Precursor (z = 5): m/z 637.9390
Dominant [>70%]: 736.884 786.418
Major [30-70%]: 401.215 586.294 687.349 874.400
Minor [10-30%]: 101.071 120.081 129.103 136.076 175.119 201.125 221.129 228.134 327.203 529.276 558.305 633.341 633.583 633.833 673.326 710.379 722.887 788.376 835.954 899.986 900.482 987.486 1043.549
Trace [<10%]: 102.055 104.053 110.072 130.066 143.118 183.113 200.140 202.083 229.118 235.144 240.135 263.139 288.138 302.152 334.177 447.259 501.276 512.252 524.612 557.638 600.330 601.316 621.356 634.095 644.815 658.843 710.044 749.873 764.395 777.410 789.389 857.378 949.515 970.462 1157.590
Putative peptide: IRHVDAHATLSDGVVVQVMGLLSNSGQPER
Reliability: firm, 99%
Modified residues: none
Calculated mass: 3184.6411 Da
Mass error: +5.5 ppm
Matched intensity: 75%
Cleavages seen: 17 of 29
Protein match: Ras GTPase-activating protein-binding protein 2 (G3BP2, Q9UN86)
Protein positions: 77-106
Precursor neutral mass: 3184.659 Da
Order taken from the database: I1-A8, T9-D12, S23-N24, P28-E29
Identified fragments:
ion	m/z
y(1)	175.119
y(3)	401.215
y(4)	529.276
y(5)	586.294
y(6)	673.326
y(8)	874.400
y(9)	987.486
y(11)	1157.590
y(12)^2	644.815
b(8)	900.482
b(12)^2	658.843
b(13)^2	687.349
b(14)^2	736.884
b(15)^2	786.418
b(15)^3	524.612
b(16)^2	835.954
b(16)^3	557.638
b(17)^2	899.986
b(17)^3	600.330
b(18)^2	949.515
b(18)^3	633.341
b(20)^2	1043.549
y(4)-NH3	512.252
y(8)-NH3	857.378
y(9)-NH3	970.462
y(14)-NH3^2	749.873
b(15)-H2O^2	777.410
internal LS-H2O	183.113
internal VQ-CO	200.140
internal LS	201.125
internal SN	202.083
internal VQ	228.134
internal VMG	288.138
internal MGL	302.152
internal VVQ	327.203
Q immonium	101.071
E immonium	102.055
M immonium	104.053
H immonium	110.072

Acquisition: Sampled organism(s): Homo sapiens. Sample conditions: strain: Jurkat; extract: K-GG peptide immunoprecipitation; method: SILAC triple labelling (light/medium/heavy), basic reversed-phase fractionation; fraction: basic reversed-phase fraction 1. The peptides come from proteins digested with trypsin. Ions fragmented via HCD.